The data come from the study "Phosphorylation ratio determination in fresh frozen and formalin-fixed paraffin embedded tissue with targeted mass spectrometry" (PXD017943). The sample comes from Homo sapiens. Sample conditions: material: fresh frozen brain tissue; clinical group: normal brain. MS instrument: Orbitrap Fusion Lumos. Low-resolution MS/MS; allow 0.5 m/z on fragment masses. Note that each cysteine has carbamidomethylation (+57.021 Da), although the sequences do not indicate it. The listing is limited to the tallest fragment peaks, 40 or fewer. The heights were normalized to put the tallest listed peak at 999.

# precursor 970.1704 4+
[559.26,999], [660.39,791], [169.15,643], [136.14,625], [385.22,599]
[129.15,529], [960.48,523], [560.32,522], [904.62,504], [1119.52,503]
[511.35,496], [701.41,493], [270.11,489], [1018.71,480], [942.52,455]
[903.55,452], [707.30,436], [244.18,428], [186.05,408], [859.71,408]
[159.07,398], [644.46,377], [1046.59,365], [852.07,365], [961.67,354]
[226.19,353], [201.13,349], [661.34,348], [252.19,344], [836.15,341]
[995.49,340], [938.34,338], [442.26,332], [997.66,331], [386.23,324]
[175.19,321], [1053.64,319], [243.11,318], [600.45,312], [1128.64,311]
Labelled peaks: none made
Best candidate: none found